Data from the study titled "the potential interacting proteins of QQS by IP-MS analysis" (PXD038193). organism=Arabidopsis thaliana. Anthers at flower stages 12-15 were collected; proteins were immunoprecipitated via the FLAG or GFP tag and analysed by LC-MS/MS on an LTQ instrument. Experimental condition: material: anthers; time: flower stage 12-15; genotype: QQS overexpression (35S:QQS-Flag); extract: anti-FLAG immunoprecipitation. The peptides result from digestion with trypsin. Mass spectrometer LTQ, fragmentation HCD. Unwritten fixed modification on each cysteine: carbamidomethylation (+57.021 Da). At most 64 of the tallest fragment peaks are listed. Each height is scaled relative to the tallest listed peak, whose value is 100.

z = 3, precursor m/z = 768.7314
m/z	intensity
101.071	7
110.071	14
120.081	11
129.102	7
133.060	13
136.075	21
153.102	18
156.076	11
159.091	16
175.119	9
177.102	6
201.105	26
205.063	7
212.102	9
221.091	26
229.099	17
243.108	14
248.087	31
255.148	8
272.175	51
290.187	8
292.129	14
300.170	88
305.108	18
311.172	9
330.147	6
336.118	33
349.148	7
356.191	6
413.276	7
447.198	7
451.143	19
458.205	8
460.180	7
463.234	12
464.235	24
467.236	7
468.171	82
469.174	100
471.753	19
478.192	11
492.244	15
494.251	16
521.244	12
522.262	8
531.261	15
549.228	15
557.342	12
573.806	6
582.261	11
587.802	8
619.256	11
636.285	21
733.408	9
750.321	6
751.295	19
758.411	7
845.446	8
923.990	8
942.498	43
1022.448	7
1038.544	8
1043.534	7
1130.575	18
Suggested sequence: PMTQPIHQQISTPSSNPVSVR
How sure: secure, 99%
Modified residues: none
Monoisotopic mass: 2303.1692 Da
Bonds covered: 12 of 20
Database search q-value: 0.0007
From protein: Calcium-dependent protein kinase 21 (CPK21, Q9ZSA2)
Protein's organism: Arabidopsis thaliana
Residues whose order the peaks leave open: P1-M2, P5-Q8, S15-N16, P17-V20
Assigned peaks:
175.12  y1
557.34  y5
758.41  y7
845.45  y8
942.50  y9
471.75  y9^2
1043.53  y10
1130.58  y11
923.99  y17^2
1038.54  y19^2
229.10  b2
330.15  b3
458.21  b4
467.24  b8^2
531.26  b9^2
587.80  b10^2
463.23  y9-NH3^2
522.26  b9-H2O^2
201.11  a2
311.17  int(NPV)
101.07  imm Q
110.07  imm H